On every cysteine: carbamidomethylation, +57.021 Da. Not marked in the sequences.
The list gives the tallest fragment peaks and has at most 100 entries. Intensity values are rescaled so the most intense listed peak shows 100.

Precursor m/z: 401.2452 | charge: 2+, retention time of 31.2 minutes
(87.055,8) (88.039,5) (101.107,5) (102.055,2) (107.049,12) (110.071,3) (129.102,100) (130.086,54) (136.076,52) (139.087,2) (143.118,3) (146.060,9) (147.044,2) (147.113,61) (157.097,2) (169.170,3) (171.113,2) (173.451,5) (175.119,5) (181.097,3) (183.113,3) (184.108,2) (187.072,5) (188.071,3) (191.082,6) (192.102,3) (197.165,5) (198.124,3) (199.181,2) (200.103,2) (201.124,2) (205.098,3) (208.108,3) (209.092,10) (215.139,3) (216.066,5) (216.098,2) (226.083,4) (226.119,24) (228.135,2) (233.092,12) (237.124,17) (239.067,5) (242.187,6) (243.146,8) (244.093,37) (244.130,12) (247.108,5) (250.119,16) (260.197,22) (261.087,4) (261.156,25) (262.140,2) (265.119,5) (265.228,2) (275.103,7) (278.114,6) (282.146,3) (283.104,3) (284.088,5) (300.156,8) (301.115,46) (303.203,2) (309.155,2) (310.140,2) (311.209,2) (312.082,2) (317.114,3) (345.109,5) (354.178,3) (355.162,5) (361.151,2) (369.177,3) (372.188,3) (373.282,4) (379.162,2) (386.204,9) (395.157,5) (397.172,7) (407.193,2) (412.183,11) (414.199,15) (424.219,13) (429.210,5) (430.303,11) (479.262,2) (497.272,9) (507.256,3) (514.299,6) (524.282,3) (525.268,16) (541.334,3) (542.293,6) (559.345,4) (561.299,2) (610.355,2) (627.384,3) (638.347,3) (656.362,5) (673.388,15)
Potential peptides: {"KNEGLLK": "near certain, 99%"}
Calculated monoisotopic mass: 800.4756 Da
Precursor error: +0.3 ppm
Matched intensity: 53%
Protein's organism: Fusobacterium nucleatum
Order not fixed by the main ion series: none
Fragment matches:
y1: 147.113
y2: 260.197
y3: 373.282
y4: 430.303
y5: 559.345
y6: 673.388
b2: 243.146
b3: 372.188
b4: 429.210
b5: 542.293
y1-H2O: 129.102
y1-NH3: 130.086
y2-H2O: 242.187
y5-H2O: 541.334
y6-NH3: 656.362
b2-NH3: 226.119
b3-H2O: 354.178
b3-NH3: 355.162
b4-NH3: 412.183
b5-H2O: 524.282
b5-NH3: 525.268
b6-NH3: 638.347
a1: 101.107
a5: 514.299
internal EGL-H2O: 282.146
internal NEG-H2O: 283.104
internal EGL: 300.156
internal NEG: 301.115
internal NEGL: 414.199
Imm-N: 87.055
Imm-E: 102.055

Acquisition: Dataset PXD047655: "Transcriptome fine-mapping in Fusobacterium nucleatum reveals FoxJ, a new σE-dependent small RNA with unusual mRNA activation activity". organism=Fusobacterium nucleatum subsp. nucleatum ATCC 23726. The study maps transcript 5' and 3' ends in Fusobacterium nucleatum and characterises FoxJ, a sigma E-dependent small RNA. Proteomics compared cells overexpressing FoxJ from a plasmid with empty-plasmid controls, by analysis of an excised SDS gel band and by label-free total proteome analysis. The sample: strain: ATCC 23726; material: cells; genome: NZ_CP028109.1. Proteolysis was carried out with trypsin. Spectra were recorded on Orbitrap Fusion using HCD fragmentation.